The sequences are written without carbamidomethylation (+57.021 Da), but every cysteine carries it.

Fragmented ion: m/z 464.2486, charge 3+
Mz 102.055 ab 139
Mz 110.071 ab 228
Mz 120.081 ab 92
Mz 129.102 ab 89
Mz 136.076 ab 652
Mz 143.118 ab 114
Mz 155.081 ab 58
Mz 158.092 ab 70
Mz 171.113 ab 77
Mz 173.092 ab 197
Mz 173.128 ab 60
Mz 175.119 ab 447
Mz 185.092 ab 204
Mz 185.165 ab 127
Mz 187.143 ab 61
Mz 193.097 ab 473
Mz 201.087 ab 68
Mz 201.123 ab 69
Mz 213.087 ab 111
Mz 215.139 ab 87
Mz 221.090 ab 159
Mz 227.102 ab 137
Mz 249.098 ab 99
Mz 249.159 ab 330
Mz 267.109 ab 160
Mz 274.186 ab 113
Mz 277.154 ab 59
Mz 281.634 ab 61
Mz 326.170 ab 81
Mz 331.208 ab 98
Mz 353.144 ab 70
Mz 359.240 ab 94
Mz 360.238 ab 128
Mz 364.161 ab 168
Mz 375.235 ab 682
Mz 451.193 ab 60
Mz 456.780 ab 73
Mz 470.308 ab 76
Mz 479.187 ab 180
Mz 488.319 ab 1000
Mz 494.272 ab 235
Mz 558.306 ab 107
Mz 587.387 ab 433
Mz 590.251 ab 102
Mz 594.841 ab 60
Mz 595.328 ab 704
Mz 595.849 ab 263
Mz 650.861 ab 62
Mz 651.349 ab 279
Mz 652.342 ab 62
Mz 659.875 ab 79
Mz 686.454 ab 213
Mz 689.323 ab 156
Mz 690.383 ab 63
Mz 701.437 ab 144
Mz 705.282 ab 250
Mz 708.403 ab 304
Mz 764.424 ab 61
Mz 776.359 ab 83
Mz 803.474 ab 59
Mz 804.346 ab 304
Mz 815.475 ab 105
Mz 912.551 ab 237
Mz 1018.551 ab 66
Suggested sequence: DPEHPEVVLTVR
ID confidence: secure, 99%
Close rivals: none in contention
Calculated mass: 1389.7252 Da; Precursor neutral mass: 1389.724 Da; Order not fixed by the main ion series: D1-P2, E3-H4, P5-E6
Marked peaks: 102.06 (imm(E)), 110.07 (imm(H)), 158.09 (y1-NH3), 173.13 (internal TV-CO), 175.12 (y1), 185.09 (a2), 187.14 (internal LT-CO), 201.12 (internal TV), 213.09 (b2), 215.14 (internal LT), 227.10 (internal PE), 249.10 (internal EH-H2O), 267.11 (internal EH), 274.19 (y2), 326.17 (internal PEV), 353.14 (b6(2+)), 364.16 (internal PEH), 375.24 (y3), 451.19 (a4), 456.78 (y8(2+)), 470.31 (y4-H2O), 479.19 (b4), 488.32 (y4), 587.39 (y5), 686.45 (y6), 689.32 (internal PEHPEV), 705.28 (b6), 776.36 (a7), 804.35 (b7), 912.55 (y8)

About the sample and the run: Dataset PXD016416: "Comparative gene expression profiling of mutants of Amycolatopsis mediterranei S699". Species sampled: Amycolatopsis mediterranei S699. Sample conditions: material: cells. Protease for the digest: trypsin. Acquired on Q Exactive.